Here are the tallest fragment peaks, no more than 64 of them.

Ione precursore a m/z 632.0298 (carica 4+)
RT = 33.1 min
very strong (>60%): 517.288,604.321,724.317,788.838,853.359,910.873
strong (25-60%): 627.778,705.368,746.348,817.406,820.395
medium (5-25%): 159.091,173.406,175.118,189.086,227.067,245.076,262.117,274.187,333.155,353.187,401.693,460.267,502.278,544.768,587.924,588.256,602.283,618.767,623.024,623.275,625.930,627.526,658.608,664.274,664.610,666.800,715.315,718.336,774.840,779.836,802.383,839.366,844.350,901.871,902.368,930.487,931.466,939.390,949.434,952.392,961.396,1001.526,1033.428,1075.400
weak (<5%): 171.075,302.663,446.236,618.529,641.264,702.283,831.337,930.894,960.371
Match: RTPFEDWRDEDEEDTSGWVR
Probability: 99%
Modifications: none; Calculated mass: 2524.0891 Da; Precursor error: +0.4 ppm; Species: Ferrimicrobium acidiphilum
Ion assignments:
| m/z | ion |
|---|---|
| 159.091 | immonium W |
| 171.075 | int TS-H2O |
| 175.118 | y1 |
| 189.086 | int TS |
| 227.067 | int ED-H2O |
| 245.076 | int ED |
| 274.187 | y2 |
| 302.663 | y5 2+ |
| 353.187 | y6 2+ |
| 401.693 | y7-H2O 2+ |
| 460.267 | y3 |
| 502.278 | b4 |
| 517.288 | y4 |
| 544.768 | b8 2+ |
| 588.256 | y10-H2O 2+ |
| 602.283 | b9 2+ |
| 604.321 | y5 |
| 627.526 | p-H2O 4+ |
| 627.778 | p-NH3 4+ |
| 641.264 | b15 3+ |
| 666.800 | b10 2+ |
| 705.368 | y6 |
| 715.315 | b11-H2O 2+ |
| 724.317 | b11 2+ |
| 746.348 | b6 |
| 779.836 | b12-H2O 2+ |
| 788.838 | b12 2+ |
| 802.383 | y7-H2O |
| 820.395 | y7 |
| 844.350 | b13-H2O 2+ |
| 853.359 | b13 2+ |
| 901.871 | b14-H2O 2+ |
| 902.368 | b14-NH3 2+ |
| 910.873 | b14 2+ |
| 939.390 | y15-NH3 2+ |
| 949.434 | y8 |
| 952.392 | b15-H2O 2+ |
| 961.396 | b15 2+ |
| 1033.428 | b17 2+ |
Further peaks fit a co-eluting peptide: FNAIVDDIEAR, charge 2, m/z 631.82; its peaks: b2 262.117, b3 333.155, y6 718.336, y7 817.406, y8 930.487, y9 1001.526

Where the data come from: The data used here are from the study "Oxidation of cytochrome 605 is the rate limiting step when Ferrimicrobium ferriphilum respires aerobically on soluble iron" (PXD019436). Sampled organism(s): Ferrimicrobium acidiphilum DSM 19497. The peptides come from proteins digested with trypsin. Mass spectrometer: Orbitrap Fusion. Fragmentation method: HCD.